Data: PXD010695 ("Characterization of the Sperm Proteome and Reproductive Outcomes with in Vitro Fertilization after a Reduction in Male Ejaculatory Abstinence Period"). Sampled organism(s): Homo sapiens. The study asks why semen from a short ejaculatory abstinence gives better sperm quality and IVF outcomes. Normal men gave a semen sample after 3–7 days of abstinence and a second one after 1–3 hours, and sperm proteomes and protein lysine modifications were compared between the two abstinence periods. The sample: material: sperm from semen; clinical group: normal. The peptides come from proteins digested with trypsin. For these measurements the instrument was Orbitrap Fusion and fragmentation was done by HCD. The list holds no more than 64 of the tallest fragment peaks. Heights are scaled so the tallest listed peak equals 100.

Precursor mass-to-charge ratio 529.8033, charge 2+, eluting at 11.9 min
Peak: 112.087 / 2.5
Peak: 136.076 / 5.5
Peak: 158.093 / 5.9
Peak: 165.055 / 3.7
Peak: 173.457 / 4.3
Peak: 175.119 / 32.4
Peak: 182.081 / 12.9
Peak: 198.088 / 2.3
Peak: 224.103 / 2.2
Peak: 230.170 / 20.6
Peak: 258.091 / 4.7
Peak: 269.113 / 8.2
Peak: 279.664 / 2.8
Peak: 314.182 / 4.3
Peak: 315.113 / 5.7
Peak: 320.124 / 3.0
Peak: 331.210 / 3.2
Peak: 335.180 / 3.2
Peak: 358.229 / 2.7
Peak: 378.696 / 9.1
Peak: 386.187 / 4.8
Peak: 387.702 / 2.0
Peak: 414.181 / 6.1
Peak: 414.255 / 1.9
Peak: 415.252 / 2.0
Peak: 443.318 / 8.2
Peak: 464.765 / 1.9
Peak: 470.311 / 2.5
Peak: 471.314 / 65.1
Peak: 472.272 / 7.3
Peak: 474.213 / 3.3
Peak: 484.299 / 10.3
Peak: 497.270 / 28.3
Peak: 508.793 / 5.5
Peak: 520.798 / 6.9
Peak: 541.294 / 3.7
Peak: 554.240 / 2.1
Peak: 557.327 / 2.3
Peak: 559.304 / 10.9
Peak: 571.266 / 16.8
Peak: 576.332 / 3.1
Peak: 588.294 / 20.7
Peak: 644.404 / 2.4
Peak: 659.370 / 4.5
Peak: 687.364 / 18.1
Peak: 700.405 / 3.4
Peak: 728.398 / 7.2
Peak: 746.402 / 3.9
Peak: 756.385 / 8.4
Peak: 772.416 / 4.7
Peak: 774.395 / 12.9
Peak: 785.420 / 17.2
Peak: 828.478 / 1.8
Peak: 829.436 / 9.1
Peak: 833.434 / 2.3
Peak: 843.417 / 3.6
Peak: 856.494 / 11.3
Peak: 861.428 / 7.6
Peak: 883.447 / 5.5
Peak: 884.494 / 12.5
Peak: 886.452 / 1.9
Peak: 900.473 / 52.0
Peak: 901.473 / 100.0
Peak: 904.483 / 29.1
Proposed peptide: [Acetyl]-AK[TMT6plex]PC[Carbamidomethyl]GVR
Estimated probability: 98%
Could also be: n/a
Modifications: acetylation on the N-terminus, a TMT 6/10/11-plex tag on K2 and carbamidomethylation on C4; Intensity explained: 38%; Cleavages seen: 4 of 6; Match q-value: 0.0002; From protein: Proteasome activator complex subunit 2 (PSME2, Q9UL46); Residues: 2-8; Order taken from the database: A1-K2, P3-C4
Interpreted peaks: 471.314 = b2; 175.119 = y1; 588.294 = y5; 230.170 = intact tag; 785.420 = b5; 571.266 = y5-NH3; 884.494 = b6; 856.494 = a6; 443.318 = a2; 728.398 = b4; 520.798 = precursor-H2O++; 414.181 = internal-PC[Carbamidomethyl]GV; 158.093 = y1-NH3; 315.113 = internal-PC[Carbamidomethyl]G; 314.182 = y3-NH3; 700.405 = a4; 474.213 = y4-NH3; 331.210 = y3; 112.087 = R-NH3 immonium; 464.765 = y6-NH3++